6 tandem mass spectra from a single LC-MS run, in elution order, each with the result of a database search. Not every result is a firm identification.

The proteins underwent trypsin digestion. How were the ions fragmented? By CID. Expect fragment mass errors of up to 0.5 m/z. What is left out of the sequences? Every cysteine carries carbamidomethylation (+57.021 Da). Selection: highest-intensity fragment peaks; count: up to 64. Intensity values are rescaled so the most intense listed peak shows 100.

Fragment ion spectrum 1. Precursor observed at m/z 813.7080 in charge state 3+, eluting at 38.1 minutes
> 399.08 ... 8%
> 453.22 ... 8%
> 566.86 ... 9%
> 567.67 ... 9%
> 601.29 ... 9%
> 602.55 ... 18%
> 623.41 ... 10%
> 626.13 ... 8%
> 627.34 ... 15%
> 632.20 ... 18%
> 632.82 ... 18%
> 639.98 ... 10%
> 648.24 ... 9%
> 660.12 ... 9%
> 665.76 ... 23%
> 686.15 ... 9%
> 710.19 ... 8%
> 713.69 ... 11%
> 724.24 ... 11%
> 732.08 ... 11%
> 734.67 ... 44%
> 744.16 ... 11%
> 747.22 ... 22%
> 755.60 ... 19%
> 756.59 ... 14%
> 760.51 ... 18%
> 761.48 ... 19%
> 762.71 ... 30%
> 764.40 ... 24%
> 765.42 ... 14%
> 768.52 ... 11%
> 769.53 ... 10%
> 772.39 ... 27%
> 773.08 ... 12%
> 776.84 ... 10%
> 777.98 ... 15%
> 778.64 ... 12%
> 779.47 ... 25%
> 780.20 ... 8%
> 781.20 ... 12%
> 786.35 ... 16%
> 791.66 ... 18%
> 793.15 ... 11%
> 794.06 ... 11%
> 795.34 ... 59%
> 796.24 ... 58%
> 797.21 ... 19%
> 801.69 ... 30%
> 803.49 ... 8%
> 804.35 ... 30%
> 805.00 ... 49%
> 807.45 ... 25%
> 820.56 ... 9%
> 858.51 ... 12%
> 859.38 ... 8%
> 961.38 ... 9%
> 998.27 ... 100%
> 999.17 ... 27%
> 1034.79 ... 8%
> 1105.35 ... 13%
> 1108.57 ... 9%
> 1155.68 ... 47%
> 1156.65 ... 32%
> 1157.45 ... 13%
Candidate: QTDVPEEDRYGNSTVVENTER selected as M+1 (about even)
Labelled peaks: y5 at 648.24; y6 at 747.22; y13++ at 762.71; y14++ at 820.56; y17++ at 998.27; y19++ at 1105.35; y20++ at 1155.68

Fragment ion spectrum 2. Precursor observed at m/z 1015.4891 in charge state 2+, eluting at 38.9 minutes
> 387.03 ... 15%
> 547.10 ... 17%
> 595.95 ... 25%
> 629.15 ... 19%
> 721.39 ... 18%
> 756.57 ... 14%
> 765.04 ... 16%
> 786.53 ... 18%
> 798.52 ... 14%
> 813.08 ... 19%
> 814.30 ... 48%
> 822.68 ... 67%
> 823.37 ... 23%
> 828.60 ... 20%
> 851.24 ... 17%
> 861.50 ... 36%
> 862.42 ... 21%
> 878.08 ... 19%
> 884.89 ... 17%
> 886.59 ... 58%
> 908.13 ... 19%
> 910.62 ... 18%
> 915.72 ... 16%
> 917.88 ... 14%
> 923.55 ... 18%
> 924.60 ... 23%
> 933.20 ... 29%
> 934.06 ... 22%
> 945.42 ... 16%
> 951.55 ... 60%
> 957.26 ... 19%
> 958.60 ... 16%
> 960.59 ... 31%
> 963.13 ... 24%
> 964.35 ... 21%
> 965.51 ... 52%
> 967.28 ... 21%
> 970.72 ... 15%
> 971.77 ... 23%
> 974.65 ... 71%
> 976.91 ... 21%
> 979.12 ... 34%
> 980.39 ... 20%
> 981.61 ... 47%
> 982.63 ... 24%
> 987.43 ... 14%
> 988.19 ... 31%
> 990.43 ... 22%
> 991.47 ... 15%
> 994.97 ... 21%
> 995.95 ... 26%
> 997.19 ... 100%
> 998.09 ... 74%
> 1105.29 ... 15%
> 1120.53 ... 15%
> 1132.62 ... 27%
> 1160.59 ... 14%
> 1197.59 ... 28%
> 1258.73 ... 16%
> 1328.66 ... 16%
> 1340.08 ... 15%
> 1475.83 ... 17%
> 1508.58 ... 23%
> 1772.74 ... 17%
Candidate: KEPAEGQEAEVAAAATEEAK selected as M+1 (about even)
Labelled peaks: y9 at 861.50; y10 at 960.59; y12 at 1160.59; y18++ at 886.59; b8-H2O at 851.24; b9-NH3 at 923.55; y9 13C at 862.42

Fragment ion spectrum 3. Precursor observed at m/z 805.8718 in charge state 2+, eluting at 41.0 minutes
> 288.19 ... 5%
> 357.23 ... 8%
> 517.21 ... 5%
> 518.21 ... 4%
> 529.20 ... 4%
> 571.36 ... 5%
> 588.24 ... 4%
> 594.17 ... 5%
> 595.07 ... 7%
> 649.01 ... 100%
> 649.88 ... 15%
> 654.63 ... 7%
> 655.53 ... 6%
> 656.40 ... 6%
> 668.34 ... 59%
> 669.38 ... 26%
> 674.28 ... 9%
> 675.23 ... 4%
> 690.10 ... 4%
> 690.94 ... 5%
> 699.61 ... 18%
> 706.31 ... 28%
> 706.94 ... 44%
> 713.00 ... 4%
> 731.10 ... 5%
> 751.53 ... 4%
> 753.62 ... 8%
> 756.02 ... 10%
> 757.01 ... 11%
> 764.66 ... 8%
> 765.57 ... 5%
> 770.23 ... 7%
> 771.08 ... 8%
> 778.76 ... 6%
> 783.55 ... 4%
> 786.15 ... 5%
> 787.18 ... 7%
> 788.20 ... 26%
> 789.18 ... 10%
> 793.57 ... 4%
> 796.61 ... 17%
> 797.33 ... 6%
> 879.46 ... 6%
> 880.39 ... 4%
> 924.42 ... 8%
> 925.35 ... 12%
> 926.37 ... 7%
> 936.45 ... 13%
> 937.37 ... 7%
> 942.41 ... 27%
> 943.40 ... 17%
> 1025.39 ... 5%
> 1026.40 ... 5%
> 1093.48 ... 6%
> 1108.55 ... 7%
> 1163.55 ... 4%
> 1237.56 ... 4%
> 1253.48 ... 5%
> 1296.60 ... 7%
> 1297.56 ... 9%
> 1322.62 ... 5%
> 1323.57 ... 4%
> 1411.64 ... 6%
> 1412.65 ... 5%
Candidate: VVDPSSCNYACPIK selected as M+1 (almost certain)
Mods: only the fixed ones
Labelled peaks: y3 at 357.23; y4 at 517.21; y5 at 588.24; y6 at 751.53; y8 at 1025.39; y11 at 1296.60; y11++ at 649.01; y12 at 1411.64; y12++ at 706.31; y13++ at 756.02; b10 at 1093.48; b11 at 1253.48; y5-NH3 at 571.36; a12 at 1322.62; precursor-H2O++ at 796.61; y12 13C at 1412.65

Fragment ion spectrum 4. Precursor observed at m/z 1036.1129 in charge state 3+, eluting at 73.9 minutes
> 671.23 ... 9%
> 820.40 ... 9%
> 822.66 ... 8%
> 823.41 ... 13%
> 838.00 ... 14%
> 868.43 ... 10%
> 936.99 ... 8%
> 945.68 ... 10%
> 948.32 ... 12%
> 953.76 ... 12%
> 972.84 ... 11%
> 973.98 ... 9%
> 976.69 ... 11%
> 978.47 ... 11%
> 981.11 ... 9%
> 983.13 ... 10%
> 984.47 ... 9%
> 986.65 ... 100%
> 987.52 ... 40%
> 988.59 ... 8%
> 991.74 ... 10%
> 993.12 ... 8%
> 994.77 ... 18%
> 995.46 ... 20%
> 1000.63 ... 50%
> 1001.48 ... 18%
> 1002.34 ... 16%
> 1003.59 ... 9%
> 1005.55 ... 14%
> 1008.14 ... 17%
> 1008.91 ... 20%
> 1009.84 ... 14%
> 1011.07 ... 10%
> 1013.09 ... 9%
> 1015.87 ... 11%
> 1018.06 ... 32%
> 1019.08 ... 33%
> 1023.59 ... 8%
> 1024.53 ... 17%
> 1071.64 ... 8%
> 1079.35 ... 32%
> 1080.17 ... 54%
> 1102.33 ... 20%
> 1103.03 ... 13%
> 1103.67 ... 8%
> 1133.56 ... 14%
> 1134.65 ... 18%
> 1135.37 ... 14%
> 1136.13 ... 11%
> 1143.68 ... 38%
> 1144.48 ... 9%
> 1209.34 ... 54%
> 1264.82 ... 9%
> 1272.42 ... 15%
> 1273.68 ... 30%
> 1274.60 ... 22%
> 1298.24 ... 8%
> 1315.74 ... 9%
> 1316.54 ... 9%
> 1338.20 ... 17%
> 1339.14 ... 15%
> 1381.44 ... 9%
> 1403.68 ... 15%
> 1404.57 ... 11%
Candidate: EGLMEEMQADPTVCVFGEDVGHYGGSYK selected as M+1 (highly likely)
Mods: only the fixed ones
Labelled peaks: y8 at 868.43; y15++ at 838.00; y18++ at 986.65; y20++ at 1079.35; y21++ at 1143.68; y22++ at 1209.34; y23++ at 1273.68; y24++ at 1338.20; b7 at 820.40; b8 at 948.32; b23++ at 1298.24; b6-H2O at 671.23; y25++ or a13 at 1403.68

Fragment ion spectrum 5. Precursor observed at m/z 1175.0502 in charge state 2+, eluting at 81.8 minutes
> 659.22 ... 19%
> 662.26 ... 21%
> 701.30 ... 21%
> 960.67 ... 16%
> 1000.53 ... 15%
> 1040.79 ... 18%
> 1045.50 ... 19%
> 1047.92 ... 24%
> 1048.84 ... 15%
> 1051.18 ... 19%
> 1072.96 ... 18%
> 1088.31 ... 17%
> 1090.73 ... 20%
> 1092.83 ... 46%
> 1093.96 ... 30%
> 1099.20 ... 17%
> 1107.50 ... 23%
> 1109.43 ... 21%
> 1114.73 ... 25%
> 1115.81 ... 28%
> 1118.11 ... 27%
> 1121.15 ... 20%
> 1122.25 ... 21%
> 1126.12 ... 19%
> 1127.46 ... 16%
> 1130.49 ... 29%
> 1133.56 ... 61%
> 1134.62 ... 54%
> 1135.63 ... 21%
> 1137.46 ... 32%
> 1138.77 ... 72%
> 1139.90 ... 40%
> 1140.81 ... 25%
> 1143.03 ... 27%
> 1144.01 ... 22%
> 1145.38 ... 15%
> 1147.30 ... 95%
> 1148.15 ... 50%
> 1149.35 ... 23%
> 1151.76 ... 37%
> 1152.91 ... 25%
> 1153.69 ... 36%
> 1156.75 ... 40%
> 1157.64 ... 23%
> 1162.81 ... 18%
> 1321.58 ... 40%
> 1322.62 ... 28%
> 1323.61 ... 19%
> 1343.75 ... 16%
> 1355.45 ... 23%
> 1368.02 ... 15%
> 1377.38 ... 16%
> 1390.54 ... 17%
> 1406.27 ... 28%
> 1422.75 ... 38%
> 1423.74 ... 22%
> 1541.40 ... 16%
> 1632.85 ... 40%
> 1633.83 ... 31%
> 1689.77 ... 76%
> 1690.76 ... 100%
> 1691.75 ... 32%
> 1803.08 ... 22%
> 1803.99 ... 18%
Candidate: GSDGNDIGPITGTYWIYMYPK selected as M+1 (more likely than not)
Labelled peaks: y5 at 701.30; y7 at 1000.53; y10 at 1321.58; y11 at 1422.75; y13 at 1632.85; y14 at 1689.77; y15 at 1803.08; b7 at 659.22; y10 13C at 1322.62; y11 13C at 1423.74; y13 13C at 1633.83; y15 13C at 1803.99

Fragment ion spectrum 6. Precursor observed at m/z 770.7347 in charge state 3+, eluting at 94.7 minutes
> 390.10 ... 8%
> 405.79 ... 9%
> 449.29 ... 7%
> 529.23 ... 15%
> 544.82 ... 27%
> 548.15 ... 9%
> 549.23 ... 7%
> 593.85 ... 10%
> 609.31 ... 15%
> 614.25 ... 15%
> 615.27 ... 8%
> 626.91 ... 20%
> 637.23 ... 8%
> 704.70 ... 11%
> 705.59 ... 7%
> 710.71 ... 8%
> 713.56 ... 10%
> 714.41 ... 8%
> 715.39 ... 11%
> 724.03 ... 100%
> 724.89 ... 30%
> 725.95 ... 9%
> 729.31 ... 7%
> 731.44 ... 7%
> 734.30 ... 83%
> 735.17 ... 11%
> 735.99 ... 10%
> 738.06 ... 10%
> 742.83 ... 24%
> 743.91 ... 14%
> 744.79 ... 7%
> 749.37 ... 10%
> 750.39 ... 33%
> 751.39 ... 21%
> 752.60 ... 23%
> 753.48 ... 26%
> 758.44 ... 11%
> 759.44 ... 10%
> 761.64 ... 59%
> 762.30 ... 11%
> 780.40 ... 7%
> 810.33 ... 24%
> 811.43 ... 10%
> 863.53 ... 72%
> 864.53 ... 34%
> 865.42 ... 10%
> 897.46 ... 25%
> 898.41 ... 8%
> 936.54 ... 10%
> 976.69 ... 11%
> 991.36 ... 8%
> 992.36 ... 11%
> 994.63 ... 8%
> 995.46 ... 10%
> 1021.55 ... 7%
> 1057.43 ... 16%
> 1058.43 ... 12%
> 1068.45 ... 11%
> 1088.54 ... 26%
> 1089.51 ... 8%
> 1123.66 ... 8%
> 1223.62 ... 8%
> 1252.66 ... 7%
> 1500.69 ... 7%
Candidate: IPLAELLLPYECSPVEYFR selected as M+1 (almost certain)
Mods: only the fixed ones
Labelled peaks: y4 at 614.25; y6 at 810.33; y6++ at 405.79; y7 at 897.46; y7++ at 449.29; y8 at 1057.43; y8++ at 529.23; y9++ at 593.85; y11++ at 724.03; y12++ at 780.40; b6 at 637.23; b8 at 863.53; b10 at 1123.66; b11 at 1252.66; b11++ at 626.91; b17++ at 994.63; a6 at 609.31; b7 or b13++ at 750.39; y6 13C at 811.43; b8 13C at 864.53; y7 13C at 898.41; y8 13C at 1058.43